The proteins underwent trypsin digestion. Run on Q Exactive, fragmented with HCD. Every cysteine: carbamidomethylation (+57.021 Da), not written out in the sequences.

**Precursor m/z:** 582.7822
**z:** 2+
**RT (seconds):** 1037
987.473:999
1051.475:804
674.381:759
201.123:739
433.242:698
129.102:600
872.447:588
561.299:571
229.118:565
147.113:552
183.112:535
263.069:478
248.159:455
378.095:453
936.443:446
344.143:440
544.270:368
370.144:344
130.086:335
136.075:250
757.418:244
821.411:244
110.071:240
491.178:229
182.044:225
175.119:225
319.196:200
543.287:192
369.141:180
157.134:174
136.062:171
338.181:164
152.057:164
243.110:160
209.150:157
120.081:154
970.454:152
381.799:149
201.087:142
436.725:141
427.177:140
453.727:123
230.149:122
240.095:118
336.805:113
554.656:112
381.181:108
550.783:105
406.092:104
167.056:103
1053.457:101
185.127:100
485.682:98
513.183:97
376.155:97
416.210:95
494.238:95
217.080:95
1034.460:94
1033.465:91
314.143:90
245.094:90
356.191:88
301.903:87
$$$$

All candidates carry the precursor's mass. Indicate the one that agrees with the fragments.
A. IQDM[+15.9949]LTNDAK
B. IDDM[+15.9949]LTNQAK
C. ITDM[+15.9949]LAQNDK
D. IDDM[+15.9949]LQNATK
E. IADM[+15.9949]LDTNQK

Choose D, IDDM[+15.9949]LQNATK. The b and y ion matches total 2 for A, 9 for B, 2 for C, 12 for D and 3 for E.

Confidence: very high
Fragment annotation: {"129.102": "y1-H2O", "130.086": "y1-NH3", "147.113": "y1", "201.123": "a2", "229.118": "b2", "230.149": "y2-H2O", "243.110": "int(QN)", "248.159": "y2", "263.069": "int(DM[+15.9949])", "314.143": "int(QNA)", "319.196": "y3", "344.143": "b3", "356.191": "int(LQN)", "376.155": "int(DM[+15.9949]L)", "378.095": "int(DDM[+15.9949])", "416.210": "y4-NH3", "433.242": "y4", "491.178": "b4", "543.287": "y5-H2O", "544.270": "y5-NH3", "550.783": "precursor-CH4SO^2", "561.299": "y5", "674.381": "y6", "757.418": "y7-CH4SO", "821.411": "y7", "872.447": "y8-CH4SO", "936.443": "y8", "987.473": "y9-CH4SO", "1033.465": "y9-H2O", "1034.460": "y9-H2O isotope", "1051.475": "y9"}